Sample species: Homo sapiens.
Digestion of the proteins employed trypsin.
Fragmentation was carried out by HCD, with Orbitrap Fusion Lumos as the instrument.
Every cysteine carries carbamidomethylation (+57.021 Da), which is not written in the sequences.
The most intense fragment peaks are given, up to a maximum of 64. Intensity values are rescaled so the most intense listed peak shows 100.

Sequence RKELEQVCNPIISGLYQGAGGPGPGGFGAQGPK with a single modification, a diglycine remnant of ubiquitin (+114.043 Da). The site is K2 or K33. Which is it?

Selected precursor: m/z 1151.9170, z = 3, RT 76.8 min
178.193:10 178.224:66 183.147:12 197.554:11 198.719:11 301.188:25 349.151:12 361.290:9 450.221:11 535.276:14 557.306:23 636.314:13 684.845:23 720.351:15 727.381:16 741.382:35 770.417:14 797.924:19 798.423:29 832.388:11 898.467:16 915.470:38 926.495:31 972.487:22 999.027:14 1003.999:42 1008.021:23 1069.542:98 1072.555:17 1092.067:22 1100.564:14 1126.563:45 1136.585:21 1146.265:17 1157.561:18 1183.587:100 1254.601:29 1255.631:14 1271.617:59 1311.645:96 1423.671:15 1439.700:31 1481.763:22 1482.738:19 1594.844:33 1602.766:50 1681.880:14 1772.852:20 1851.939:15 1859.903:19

RK(+114.04)ELEQVCNPIISGLYQGAGGPGPGGFGAQGPK, modified at K2. A modification at K2 accounts for y12 at 1069.542, b9 at 1271.617 and y16 at 1311.645, whereas one at K33 does not.

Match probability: 0.99
Fragment annotation: 1183.587 is y14, 1069.542 is y12, 1311.645 is y16, 1271.617 is b9, 1602.766 is y18, 1126.563 is y13, 915.470 is y10, 741.382 is b11^2, 1594.844 is b12, 1439.700 is y17, 926.495 is b15^2, 798.423 is b12^2 M+1, 301.188 is y3, 557.306 is y6, 684.845 is b10^2, 1008.021 is b16^2, 1092.067 is y24^2, 1481.763 is b11, 972.487 is y11, 1772.852 is y20, 1859.903 is y21, 797.924 is b12^2, 1157.561 is b8, 898.467 is b6, 720.351 is y17^2, 535.276 is y12^2, 770.417 is b5, 999.027 is b16-18^2, 1100.564 is b18^2, 1681.880 is b13, 636.314 is b9^2, 349.151 is internal YQG